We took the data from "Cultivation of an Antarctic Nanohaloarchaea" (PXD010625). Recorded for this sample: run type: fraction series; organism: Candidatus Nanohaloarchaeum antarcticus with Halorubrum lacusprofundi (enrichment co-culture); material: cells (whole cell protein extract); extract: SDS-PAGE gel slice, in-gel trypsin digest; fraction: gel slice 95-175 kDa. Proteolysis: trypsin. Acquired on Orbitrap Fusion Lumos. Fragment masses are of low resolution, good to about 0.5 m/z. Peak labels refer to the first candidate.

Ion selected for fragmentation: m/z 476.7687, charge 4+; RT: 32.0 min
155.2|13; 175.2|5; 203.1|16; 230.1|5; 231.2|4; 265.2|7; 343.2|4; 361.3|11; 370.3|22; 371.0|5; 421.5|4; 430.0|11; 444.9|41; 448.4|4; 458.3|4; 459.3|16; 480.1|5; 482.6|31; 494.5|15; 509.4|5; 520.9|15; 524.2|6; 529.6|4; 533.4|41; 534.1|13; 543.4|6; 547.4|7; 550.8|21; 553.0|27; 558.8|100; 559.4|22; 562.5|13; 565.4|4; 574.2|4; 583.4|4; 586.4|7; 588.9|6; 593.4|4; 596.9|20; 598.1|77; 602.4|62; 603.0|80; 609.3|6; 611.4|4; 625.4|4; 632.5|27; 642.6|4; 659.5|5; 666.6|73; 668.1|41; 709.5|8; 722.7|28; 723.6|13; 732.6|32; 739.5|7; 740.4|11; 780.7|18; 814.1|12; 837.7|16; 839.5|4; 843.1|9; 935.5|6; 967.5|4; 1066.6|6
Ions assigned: y_1 = 175.2, y_4 = 543.4, y_5 = 642.6, y_6 = 739.5, y_6^2+ = 370.3, y_8^2+ = 448.4, y_10^2+ = 533.4, y_11^2+ = 598.1, y_12^2+ = 666.6, y_12^3+ = 444.9, y_13^3+ = 482.6, y_14^2+ = 780.7, y_14^3+ = 520.9, y_15^2+ = 837.7, y_15^3+ = 558.8, y_16^3+ = 602.4, b_7 = 839.5, b_10 = 1066.6, b_11^2+ = 583.4, y_5-17 = 625.4, a_2 = 203.1
Possible sequences:
* VMNDLHEIGGVPVVLRR (99%)
Modified residues: none | Molecular formula: C83H142N26O23S | Calculated monoisotopic mass: 1903.0462 Da | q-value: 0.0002 | Measured neutral mass: 1903.046 Da